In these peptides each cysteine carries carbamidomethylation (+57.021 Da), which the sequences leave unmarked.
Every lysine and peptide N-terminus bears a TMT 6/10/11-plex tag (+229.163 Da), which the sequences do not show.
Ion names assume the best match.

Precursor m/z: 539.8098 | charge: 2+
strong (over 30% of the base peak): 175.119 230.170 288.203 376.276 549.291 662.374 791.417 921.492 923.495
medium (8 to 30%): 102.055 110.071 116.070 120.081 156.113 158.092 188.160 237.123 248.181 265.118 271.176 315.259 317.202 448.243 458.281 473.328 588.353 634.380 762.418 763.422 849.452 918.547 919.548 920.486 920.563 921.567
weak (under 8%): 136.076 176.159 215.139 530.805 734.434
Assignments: 230.170 is tag ion, 288.203 is y2+, 175.119 is y1+, 791.417 is b5+, 549.291 is b3+, 662.374 is b4+, 763.422 is a5+, 271.176 is y2-NH3+, 158.092 is y1-NH3+, 317.202 is b1+, 102.055 is immonium E, 448.243 is b2+, 762.418 is y6+, 634.380 is a4+, 215.139 is int. TL, 530.805 is precursor-H2O++
ID: SMTLEIR [99%]
Modified residues: only the fixed ones; Theoretical neutral mass: 1077.6055 Da; Matched intensity: 61%; Bonds covered: 6 of 6; Taxon: Rattus norvegicus

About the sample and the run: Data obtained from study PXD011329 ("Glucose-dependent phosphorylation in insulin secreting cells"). The sample comes from Rattus norvegicus. Recorded for this sample: strain: INS-1E; material: cell lysate; medium: Krebs-Ringer bicarbonate HEPES buffer; multiplexed conditions: high glucose 16.7 mM and low glucose 2.5 mM at 5, 30 and 60 min. The peptides result from digestion with trypsin. Acquired on LTQ Orbitrap Elite.